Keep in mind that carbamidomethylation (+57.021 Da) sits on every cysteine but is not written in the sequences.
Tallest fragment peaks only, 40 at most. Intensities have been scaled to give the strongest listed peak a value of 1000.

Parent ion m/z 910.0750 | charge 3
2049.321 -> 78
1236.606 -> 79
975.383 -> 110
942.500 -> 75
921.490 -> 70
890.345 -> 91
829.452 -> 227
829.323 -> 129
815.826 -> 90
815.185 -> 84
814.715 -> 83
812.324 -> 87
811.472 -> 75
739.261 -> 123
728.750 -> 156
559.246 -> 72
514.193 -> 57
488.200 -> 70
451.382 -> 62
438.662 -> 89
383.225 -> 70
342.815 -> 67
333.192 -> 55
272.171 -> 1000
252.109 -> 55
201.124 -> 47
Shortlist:
- HNDDEQHVWESDSEAFTVSKDPR - 90%
PTMs: none | Formula: C115H166N34O44 | Mass error: +8.6 ppm | Explained intensity: 52% | Protein match: HSP90B (MEDL_30204, A0A8S3S5L7) | Location: 216-238 | Taxon: Mytilus edulis | Residues whose order the peaks leave open: H1-N2, D3-Q6, W9-D12, S13-A15, F16-D21, P22-R23
Interpreted peaks:
* 272.17 = y2
* 739.26 = b6
* 975.38 = b8
* 890.35 = b15^2
* 438.66 = b7^2
* 1236.61 = y11
* 488.20 = b8^2
* 252.11 = b2
* 201.12 = int. TV

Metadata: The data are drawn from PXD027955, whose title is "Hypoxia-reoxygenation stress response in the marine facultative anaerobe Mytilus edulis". The sample was taken from Mytilus edulis. Sample conditions: material: digestive gland mitochondria; extract: phosphoprotein enrichment; treatment: normoxic control. Proteins were digested with trypsin. Measured on Q Exactive.